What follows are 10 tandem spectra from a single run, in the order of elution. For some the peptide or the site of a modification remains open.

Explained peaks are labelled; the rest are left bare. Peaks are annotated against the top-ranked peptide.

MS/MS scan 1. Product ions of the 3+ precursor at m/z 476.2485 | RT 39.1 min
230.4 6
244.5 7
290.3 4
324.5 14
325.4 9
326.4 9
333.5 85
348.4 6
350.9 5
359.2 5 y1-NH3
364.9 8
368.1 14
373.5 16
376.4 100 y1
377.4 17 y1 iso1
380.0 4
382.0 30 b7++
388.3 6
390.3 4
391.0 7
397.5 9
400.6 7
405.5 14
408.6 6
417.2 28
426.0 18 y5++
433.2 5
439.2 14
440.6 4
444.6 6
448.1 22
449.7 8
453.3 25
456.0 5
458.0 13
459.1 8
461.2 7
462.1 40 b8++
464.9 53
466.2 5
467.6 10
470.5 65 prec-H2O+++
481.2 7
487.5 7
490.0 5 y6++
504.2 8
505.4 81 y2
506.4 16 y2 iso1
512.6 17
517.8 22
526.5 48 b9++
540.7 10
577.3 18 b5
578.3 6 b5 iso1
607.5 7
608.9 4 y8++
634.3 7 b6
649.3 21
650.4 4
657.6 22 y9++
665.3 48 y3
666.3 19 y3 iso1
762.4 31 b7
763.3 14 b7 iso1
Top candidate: IPHTQGQC(cam)EK(tmt)
Confidence in the match: high, 99%
Alternatives: none

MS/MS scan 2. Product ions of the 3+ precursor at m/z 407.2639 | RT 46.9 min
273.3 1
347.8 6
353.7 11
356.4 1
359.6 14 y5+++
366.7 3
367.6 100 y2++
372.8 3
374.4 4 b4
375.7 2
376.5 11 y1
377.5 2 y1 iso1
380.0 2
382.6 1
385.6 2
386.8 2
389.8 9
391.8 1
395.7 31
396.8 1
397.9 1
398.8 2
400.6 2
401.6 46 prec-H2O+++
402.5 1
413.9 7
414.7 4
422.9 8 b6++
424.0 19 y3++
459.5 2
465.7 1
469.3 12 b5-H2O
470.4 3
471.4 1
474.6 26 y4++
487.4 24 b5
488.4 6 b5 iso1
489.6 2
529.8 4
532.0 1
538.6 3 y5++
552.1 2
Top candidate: GSQTIK(tmt)K(tmt)
Confidence in the match: fairly high, 90%
Alternatives: none

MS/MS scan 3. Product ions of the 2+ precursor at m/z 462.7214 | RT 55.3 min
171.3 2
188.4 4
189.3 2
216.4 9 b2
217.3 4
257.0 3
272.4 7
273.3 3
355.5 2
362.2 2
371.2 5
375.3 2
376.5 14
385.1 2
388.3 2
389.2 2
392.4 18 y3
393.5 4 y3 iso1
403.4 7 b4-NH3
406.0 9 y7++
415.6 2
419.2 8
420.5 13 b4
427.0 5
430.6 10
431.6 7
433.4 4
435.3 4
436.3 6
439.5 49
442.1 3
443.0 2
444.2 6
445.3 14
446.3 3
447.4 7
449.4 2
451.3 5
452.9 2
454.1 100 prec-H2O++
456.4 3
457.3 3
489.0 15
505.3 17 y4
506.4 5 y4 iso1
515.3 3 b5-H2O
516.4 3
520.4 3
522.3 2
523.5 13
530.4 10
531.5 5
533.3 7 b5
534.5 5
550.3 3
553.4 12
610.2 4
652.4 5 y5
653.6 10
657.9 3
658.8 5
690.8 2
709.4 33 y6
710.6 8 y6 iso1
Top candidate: NTGFIGC(cam)R
Confidence in the match: fairly high, 95%
Alternatives: none

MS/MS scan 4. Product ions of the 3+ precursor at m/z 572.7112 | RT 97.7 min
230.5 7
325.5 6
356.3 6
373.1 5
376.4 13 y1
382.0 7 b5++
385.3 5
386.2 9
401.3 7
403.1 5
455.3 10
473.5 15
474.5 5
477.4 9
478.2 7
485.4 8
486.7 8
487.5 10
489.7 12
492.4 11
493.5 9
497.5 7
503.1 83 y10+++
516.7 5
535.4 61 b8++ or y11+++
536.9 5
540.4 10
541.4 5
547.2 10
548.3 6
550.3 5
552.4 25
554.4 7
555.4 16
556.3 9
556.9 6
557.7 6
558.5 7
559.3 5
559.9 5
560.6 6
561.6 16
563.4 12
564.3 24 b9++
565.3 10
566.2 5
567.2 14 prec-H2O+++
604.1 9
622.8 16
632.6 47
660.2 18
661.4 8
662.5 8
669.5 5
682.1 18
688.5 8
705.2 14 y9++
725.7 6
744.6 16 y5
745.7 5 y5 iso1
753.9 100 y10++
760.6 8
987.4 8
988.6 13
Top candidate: LPPPK(tmt)PLPGTLK(tmt)
Confidence in the match: fairly high, 95%
Alternatives: none

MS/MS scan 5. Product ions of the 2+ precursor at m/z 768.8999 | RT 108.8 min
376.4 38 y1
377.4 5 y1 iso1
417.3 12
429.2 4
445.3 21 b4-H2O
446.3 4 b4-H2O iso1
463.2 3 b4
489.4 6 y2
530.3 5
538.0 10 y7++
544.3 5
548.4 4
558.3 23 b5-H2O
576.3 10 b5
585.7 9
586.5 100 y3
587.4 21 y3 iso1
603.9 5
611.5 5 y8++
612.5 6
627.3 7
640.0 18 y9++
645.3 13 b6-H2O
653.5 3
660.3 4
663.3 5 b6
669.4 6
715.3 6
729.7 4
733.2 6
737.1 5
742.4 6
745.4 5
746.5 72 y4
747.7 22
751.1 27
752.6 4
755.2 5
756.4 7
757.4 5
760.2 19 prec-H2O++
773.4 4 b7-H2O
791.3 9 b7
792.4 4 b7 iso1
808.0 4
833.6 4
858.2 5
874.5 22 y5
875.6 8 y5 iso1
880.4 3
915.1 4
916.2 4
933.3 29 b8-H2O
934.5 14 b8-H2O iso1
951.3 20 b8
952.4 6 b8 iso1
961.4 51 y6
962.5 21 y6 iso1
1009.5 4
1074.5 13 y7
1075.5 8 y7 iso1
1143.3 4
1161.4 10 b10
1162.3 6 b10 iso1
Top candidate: EEGFLSQC(cam)PIK(tmt)
Confidence in the match: high, 99%
Alternatives: none

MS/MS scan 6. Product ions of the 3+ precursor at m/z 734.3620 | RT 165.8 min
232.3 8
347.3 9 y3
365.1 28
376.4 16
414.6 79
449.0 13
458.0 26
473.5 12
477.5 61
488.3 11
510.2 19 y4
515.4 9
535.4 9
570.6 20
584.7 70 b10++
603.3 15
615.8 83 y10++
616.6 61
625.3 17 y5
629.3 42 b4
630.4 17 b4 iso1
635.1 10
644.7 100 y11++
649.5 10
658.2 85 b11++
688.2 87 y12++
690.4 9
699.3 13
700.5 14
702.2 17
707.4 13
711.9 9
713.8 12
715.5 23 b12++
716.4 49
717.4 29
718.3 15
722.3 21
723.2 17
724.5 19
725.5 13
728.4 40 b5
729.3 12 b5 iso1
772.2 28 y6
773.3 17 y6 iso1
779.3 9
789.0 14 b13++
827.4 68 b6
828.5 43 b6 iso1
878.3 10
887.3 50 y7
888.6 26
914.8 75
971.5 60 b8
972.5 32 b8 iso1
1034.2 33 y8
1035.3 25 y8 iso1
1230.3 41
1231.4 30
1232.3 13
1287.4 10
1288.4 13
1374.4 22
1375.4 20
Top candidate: (tmt)-N(deam)GINVVSGPVFDFDYDGR
Confidence in the match: fairly high, 85%
Alternatives: (tmt)-NGIN(deam)VVSGPVFDFDYDGR (very low, 10%)
The peaks do not settle the modification site.

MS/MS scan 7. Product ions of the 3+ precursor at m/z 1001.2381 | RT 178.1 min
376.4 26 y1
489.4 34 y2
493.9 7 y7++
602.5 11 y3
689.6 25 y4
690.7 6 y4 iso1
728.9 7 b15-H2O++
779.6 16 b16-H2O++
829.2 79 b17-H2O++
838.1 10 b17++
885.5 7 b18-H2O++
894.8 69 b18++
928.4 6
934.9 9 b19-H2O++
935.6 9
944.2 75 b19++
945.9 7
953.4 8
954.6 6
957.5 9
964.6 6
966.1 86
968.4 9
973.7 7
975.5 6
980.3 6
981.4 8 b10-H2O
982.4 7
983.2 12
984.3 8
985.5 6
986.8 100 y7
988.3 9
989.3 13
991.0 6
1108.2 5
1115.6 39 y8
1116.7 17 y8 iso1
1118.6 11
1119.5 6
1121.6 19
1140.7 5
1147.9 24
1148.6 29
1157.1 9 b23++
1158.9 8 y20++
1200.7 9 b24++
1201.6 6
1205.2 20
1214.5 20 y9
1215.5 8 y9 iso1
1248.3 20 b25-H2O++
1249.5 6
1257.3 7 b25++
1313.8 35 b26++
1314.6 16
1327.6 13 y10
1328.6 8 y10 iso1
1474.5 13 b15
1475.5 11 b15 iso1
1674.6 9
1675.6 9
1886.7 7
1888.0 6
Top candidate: AVTFPLGNAQSSTTVTVLVEPTVSLIK(tmt)
Confidence in the match: fairly high, 90%
Alternatives: none

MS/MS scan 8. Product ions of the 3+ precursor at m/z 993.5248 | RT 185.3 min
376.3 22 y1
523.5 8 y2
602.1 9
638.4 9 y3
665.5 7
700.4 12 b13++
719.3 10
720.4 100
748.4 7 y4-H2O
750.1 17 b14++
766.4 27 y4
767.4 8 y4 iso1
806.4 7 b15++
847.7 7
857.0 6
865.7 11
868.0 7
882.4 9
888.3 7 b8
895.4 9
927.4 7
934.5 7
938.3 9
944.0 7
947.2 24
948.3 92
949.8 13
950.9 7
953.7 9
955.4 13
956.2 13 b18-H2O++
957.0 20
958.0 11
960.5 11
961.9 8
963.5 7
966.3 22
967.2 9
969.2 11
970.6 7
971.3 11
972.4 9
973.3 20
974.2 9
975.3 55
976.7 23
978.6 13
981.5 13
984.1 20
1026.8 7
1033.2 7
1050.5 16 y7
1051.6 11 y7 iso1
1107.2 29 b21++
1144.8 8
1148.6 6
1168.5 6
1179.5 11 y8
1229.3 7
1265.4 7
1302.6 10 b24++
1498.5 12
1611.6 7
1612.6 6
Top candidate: VSM(ox)PTENIVLEVAVLSTEGQVQDFK(tmt)
Confidence in the match: fairly high, 85%
Alternatives: VSMP(ox)TENIVLEVAVLSTEGQVQDFK(tmt) (very low, 5%)
The peaks do not settle the modification site.

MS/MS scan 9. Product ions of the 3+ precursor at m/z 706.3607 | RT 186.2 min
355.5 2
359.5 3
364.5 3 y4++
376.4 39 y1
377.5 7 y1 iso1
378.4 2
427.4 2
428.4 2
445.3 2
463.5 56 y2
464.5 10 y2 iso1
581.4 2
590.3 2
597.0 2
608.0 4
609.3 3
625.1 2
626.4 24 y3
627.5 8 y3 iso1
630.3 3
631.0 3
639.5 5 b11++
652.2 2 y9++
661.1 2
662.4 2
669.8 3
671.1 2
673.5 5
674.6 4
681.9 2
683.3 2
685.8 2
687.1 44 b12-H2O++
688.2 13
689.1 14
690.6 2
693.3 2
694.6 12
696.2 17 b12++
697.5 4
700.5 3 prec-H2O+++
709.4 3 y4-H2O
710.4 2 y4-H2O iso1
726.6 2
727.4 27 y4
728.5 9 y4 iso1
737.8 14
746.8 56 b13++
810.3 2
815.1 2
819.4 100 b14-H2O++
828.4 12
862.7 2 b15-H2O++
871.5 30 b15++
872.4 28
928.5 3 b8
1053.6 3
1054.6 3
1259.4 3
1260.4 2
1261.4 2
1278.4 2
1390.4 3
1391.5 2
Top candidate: TPDQIMELFDSITYSK(tmt)
Confidence in the match: fairly high, 90%
Alternatives: none

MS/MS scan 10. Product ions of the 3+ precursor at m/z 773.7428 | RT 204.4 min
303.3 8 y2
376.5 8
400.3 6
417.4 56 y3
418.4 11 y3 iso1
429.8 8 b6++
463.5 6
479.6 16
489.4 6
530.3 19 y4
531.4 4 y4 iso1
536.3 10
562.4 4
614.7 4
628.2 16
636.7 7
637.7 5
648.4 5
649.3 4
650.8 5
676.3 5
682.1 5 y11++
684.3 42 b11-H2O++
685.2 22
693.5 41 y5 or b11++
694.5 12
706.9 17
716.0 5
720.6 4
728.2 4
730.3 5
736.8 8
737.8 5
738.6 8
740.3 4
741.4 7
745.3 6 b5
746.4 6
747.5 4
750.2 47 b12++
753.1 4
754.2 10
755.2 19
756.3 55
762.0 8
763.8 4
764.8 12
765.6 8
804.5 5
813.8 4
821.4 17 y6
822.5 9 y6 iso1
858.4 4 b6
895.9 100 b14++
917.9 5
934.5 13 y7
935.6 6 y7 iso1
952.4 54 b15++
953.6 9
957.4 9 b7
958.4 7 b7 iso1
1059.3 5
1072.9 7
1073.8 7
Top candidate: (tmt)-N(deam)NDGNLVIDSLLQYINQR
Confidence in the match: low, 50%
Alternatives: (tmt)-NN(deam)DGNLVIDSLLQYINQR (very low, 25%); (tmt)-NNDGN(deam)LVIDSLLQYINQR (very low, 25%)
The peaks do not settle the modification site.

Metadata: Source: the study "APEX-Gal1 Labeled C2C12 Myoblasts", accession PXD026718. organism=Mus musculus. The enzyme used for digestion was trypsin. Precursors were fragmented using CID; instrument: Orbitrap Fusion. Fragment m/z values are accurate only to about 0.5.